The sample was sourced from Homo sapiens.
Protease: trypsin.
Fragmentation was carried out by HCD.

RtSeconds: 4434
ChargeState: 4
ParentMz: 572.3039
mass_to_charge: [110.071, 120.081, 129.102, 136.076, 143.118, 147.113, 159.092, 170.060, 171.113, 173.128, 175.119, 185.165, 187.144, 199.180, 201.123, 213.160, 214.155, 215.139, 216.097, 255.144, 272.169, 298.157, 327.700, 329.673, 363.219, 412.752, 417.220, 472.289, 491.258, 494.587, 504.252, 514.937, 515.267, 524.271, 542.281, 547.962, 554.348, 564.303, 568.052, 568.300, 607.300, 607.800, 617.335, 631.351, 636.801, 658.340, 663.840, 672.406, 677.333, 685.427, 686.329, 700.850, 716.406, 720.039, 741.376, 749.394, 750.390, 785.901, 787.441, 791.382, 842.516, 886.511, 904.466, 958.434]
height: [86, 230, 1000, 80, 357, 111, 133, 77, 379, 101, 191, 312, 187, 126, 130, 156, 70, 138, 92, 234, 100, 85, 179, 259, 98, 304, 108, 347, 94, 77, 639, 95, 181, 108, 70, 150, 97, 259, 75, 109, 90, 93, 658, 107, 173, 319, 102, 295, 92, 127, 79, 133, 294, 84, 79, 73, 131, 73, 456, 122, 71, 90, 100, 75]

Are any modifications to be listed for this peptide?
No.

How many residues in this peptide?
It contains 19 residues.

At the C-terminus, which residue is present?
R, arginine.

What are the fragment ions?
W immonium	159.092
y1	175.119
b2-NH3	298.157
y3	417.220
y4	504.252
b13 3+	524.271
parent-NH3 4+	568.052
parent-NH3 4+ 13C	568.300
y5	617.335
b10 2+	636.801
b11 2+	700.850
y6	716.406
y18 3+	720.039
b12-H2O 2+	741.376
b12 2+	750.390
b13 2+	785.901
y7	787.441
y8	886.511

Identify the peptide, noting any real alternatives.
KWQVSREDQDKVAVLSQNR (confident, 99%)

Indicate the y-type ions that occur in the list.
y1, y3, y4, y5, y6, y7, y8 and y18.

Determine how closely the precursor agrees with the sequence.
Theoretical m/z = 572.3042, thus error = -0.5 ppm.

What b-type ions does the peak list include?
b10, b11, b12 and b13.